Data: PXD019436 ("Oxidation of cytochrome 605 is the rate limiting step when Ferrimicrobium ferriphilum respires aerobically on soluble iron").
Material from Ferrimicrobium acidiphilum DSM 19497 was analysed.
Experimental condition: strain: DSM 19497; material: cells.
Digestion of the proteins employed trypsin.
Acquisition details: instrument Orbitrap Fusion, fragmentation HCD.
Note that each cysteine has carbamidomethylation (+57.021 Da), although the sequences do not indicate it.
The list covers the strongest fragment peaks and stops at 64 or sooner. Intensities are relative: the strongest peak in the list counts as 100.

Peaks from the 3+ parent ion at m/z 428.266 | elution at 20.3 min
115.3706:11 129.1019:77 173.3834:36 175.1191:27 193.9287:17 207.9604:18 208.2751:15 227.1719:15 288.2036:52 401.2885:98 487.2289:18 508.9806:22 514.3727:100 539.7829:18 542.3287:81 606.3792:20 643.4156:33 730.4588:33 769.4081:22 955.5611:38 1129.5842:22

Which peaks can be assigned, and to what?
y1 +R (175.12) | y2 +L (288.20) | y3 +I (401.29) | y4 +L (514.37) | y5 +E (643.42) | y9 (955.56) | y10 2+ +K (542.33) | y11 2+ +K (606.38)

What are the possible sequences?
AKKPGASELILR
Confidence: very strong, 99%

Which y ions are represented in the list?
y1, y2, y3, y4, y5, y9, y10 and y11.

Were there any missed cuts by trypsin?
1, located after K2.

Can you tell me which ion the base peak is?
At m/z 514.3727: y4, corresponding to the last 4 residues (LILR), charge 1+.

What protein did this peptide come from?
E-cinnamoyl-CoA:R-phenyllactate CoA transferase (fldA, A0A0D8FU31), residues 59 to 70.